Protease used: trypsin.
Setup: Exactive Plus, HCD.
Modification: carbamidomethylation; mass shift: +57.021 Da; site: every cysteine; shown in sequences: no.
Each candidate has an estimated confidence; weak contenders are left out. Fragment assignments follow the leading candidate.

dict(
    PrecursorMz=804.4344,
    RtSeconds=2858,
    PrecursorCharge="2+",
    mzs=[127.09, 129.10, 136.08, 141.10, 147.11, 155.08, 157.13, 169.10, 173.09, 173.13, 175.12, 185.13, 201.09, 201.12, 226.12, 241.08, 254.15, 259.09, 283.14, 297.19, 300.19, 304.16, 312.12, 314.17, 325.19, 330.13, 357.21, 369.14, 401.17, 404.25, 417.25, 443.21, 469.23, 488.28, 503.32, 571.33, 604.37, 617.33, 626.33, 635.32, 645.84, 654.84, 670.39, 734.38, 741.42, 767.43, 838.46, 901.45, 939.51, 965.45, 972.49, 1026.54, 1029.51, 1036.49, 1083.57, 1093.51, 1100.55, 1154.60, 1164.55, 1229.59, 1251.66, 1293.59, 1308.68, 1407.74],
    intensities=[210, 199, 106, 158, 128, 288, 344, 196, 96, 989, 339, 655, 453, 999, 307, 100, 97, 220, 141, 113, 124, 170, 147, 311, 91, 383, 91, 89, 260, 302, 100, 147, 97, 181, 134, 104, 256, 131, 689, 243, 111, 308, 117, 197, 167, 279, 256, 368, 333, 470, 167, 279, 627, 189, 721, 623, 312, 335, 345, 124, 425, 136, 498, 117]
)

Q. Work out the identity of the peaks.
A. 127.09 GP-CO internal | 129.10 y1-H2O | 136.08 immonium Y | 141.10 PA-CO internal | 147.11 y1 | 155.08 GP internal | 169.10 PA internal | 173.09 TA internal | 173.13 a2 | 201.12 b2 | 226.12 GPA internal | 254.15 VGP internal | 283.14 GPAG internal | 300.19 b3 | 325.19 VGPA internal | 357.21 b4 | 404.25 y4 | 503.32 y5 | 604.37 y6 | 617.33 y13-H2O++ | 626.33 y13++ | 645.84 y14-H2O++ | 654.84 y14++ | 767.43 y7 | 838.46 y8 | 939.51 y9 | 1026.54 y10 | 1083.57 y11 | 1154.60 y12 | 1251.66 y13 | 1308.68 y14 | 1407.74 y15

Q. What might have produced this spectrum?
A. SIVGPAGSTAYTVGSIK [confident, 99%]
Likely also present: IAEEAGACAVM(+15.99)ALER/2 at m/z 803.88, with 175.12 y1 | 185.13 b2 | 304.16 y2 | 314.17 b3 | 417.25 y3 | 443.21 b4 | 488.28 y4 | 635.32 y5 | 734.38 y6 | 965.45 y8 | 1036.49 y9 | 1093.51 y10 | 1164.55 y11 | 1293.59 y12